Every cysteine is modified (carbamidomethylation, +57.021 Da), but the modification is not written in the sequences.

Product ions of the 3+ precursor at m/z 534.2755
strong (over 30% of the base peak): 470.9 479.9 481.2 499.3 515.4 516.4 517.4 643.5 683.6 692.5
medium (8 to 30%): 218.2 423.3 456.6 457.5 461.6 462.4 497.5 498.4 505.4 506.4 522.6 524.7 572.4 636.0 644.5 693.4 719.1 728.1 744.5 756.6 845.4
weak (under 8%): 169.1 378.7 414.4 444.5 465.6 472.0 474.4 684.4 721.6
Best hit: SHDTTSN(deam)TLAQLLAK (fairly high, 90%)
Elemental formula: C67H113N19O26; Error: -3.6 ppm; Species: Homo sapiens; Observed mass: 1599.805 Da; Order not fixed by the main ion series: H2-N7
Ions assigned: 218.2 [y2], 378.7 [y7²⁺], 414.4 [b8-H2O²⁺], 423.3 [b8²⁺ or b4-H2O], 444.5 [y4], 470.9 [b9-H2O²⁺], 479.9 [b9²⁺], 505.4 [y14³⁺], 506.4 [b10-H2O²⁺], 515.4 [b10²⁺], 572.4 [y5], 636.0 [b12²⁺], 643.5 [y6], 644.5 [y6 isotope], 683.6 [b13-H2O²⁺], 692.5 [b13²⁺], 719.1 [b14-H2O²⁺], 728.1 [b14²⁺], 744.5 [b7], 756.6 [y7], 845.4 [b8]

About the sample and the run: This sample is of Homo sapiens origin. Sample conditions: material: carotid atherosclerotic plaque tissue; clinical group: carotid atherosclerosis; method: SDS-PAGE in-gel tryptic digest, label-free LC-MS/MS; fraction: gel band 14. Digestion of the proteins employed trypsin. These are CID spectra. Fragment tolerance: 0.5 m/z.